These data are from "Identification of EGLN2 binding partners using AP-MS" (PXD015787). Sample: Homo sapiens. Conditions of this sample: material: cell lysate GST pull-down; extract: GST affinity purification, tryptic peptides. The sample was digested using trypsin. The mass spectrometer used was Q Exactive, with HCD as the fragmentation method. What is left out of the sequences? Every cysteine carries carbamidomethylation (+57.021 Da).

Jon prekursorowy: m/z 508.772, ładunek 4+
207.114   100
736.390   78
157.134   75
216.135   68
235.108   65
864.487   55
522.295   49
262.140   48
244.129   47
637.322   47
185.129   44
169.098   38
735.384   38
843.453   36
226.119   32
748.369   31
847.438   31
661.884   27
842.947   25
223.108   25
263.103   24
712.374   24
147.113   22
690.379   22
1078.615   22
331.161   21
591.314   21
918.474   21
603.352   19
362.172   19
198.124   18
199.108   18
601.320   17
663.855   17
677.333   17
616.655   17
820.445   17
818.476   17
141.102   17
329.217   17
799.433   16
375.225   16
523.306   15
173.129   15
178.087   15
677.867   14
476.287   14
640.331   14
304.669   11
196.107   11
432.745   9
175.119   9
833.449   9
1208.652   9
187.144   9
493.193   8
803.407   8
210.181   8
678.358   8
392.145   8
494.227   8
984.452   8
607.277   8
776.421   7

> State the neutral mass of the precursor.
2031.059 Da, calculated as (m/z − 1.00728) × 4.

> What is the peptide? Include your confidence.
IAYSKDFETLKVDFLS[Formyl]K
Match confidence: 90%

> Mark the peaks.
y1 = 147.113; a2 = 157.134; b2 = 185.129; internal SK-H2O = 198.124; internal AY-CO = 207.114; internal SK = 216.135; internal AY = 235.108; y2-H2O = 244.129; y2 = 262.140; internal DF = 263.103; b6-NH3^2+ = 331.161; internal VDF = 362.172; y3 = 375.225; internal DFE = 392.145; y7^2+ = 432.745; internal DFET = 493.193; internal YSKD = 494.227; y4 = 522.295; y15^3+ = 616.655; y5 = 637.322; y16^3+ = 640.331; y11^2+ = 677.867; y12^2+ = 735.384; y6 = 736.390; y13^2+ = 799.433; y14^2+ = 842.947; y14^2+ M+1 = 843.453; y7 = 864.487; y9 = 1078.615